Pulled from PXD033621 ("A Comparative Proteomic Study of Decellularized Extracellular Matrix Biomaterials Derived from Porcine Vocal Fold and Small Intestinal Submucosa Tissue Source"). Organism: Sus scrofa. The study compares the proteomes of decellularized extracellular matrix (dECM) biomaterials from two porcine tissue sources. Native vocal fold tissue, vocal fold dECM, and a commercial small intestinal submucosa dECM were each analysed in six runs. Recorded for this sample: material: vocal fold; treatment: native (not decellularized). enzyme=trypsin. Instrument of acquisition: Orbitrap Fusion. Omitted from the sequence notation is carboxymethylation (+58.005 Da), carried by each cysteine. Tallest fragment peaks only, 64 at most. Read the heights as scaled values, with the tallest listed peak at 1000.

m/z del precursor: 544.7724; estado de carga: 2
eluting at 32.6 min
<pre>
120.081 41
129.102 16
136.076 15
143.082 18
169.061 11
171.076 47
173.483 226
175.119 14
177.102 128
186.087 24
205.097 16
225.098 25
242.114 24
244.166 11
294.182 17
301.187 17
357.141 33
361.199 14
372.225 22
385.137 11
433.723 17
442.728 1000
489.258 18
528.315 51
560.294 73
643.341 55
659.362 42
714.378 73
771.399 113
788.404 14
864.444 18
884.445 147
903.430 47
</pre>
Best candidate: SHLDNIDFK
Confidence in the match: fairly high
Could also be: none close
Modifications: none
Calculated mass: 1087.5298 Da
Precursor error: +0.4 ppm
Explained intensity: 5%
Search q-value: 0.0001
Measured neutral mass: 1087.530 Da
Ion assignments: imm. F (120.081), y1-H2O (129.102), b2 (225.098), y2 (294.182), y7 (864.444)